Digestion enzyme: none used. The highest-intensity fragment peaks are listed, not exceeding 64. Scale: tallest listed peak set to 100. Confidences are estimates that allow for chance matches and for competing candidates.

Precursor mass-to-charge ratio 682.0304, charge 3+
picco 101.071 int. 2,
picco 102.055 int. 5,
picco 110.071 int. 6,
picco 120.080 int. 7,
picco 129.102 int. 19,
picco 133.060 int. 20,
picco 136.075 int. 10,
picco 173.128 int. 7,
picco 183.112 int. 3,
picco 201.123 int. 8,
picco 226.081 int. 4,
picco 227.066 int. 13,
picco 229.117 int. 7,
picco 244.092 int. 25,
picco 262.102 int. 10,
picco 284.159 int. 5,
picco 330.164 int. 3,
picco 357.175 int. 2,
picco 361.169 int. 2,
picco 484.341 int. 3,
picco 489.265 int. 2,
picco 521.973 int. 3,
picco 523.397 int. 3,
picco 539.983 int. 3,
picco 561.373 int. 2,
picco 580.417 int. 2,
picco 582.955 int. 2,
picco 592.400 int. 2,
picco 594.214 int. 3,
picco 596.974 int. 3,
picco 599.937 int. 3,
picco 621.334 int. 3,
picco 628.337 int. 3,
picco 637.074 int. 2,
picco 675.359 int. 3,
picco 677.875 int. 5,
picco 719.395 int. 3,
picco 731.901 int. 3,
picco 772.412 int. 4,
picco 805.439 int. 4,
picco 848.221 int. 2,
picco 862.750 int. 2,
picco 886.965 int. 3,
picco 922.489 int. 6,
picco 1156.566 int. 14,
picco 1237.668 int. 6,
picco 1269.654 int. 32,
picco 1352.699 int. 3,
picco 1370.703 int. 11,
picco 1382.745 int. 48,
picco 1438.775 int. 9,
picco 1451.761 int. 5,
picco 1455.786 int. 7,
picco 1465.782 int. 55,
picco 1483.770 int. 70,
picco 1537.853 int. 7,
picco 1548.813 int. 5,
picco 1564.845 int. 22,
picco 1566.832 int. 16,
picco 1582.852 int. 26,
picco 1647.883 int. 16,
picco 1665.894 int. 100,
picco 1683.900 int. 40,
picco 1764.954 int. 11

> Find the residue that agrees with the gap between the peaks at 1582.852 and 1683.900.
Measured gap 101.048 versus residue mass 101.048: a match to threonine (T).

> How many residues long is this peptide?
18 residues.

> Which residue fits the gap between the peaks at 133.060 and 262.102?
Gap: 129.042 | Match: glutamate (E) | Residue mass: 129.043

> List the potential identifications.
LDQKMRPATDILTVTVEN
Match probability: 99%

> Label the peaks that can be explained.
imm Q (101.07), imm E (102.06), y1+ (133.06), a2+ (201.12), b2+ (229.12), y2-H2O+ (244.09), y2+ (262.10), int TDI (330.16), b3+ (357.18), y3+ (361.17), b6+ (772.41), b8-H2O+ (922.49), b10+ (1156.57), b11+ (1269.65), b12+ (1382.75), b13-H2O+ (1465.78), b14-H2O+ (1564.85), b14+ (1582.85), b15-H2O+ (1665.89), b15+ (1683.90), b16-H2O+ (1764.95)

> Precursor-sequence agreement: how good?
m/z (calc) = 682.0296; error = +1.1 ppm.

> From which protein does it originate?
Complement C4 (C4, P01030), residues 162 to 179 (shared; other genes: 1).

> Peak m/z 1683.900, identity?
The peak at m/z 1683.900 comes from b15+, that is, the first 15 residues (LDQKMRPATDILTVT), charge 1+.

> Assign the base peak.
m/z 1665.894 corresponds to b15-H2O+, i.e. the first 15 residues (LDQKMRPATDILTVT), charge 1+ after loss of water.